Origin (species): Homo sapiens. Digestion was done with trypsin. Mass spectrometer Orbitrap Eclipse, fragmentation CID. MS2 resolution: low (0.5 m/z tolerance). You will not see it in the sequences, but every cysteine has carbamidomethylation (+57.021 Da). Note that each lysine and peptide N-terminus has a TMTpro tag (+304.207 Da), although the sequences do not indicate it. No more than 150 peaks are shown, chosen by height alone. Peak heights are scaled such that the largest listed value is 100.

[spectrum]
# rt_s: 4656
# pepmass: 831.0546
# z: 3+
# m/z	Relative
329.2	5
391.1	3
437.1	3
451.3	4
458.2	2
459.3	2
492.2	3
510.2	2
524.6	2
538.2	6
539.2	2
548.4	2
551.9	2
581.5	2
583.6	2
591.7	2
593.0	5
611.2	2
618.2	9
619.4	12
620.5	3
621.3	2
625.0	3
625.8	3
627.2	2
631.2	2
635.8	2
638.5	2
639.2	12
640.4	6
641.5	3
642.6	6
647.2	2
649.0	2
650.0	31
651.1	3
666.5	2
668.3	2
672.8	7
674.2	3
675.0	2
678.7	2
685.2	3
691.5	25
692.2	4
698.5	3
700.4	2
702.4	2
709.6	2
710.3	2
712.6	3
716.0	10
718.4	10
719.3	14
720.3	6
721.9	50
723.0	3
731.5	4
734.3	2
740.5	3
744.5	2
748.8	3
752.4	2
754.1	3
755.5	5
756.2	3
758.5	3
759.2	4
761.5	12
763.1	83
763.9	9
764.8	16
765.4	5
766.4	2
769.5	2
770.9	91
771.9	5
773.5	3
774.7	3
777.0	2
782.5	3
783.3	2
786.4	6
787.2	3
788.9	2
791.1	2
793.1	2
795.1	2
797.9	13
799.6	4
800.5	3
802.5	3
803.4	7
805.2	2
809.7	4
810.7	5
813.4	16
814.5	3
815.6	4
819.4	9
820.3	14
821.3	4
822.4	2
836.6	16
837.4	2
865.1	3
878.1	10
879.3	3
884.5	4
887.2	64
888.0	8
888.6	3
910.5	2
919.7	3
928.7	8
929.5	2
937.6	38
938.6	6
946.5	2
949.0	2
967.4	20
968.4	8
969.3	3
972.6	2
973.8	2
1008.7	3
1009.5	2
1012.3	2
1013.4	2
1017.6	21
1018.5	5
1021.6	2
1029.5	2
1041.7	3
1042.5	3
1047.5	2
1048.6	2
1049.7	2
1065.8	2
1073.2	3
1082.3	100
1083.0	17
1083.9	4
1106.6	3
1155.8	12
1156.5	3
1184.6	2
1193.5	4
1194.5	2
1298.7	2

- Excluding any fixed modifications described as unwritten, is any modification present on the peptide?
  None.

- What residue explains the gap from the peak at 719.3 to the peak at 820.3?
  The match is threonine (T): gap 101.0, residue mass 101.0.

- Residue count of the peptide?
  The peptide has 18 residues.

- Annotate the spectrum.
  329.2 → y2 +FY
618.2 → y4 +CE
719.3 → y5 +T
820.3 → y6 +T
967.4 → y7 +F
1193.5 → y9 +PE
718.4 → b4
1298.7 → b9
650.0 → b9++
763.1 → b11++ +PE
836.6 → b12++ +F
887.2 → b13++ +T
937.6 → b14++ +T
1017.6 → b15++ +C
1082.3 → b16++ +E
1155.8 → b17++ +F
878.1 → b13-H2O++
764.8 → y12-NH3++ or y12-H2O++
720.3 → y5 isotope
821.3 → y6 isotope
968.4 → y7 isotope
1194.5 → y9 isotope

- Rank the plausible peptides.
  * NEGIDLTHNPEFTTCEFY (99%)

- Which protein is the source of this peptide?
  Lysine--tRNA ligase (KARS1, Q15046), residues 324 to 341.

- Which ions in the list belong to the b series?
  b4, b9, b11, b12, b13, b14, b15, b16 and b17.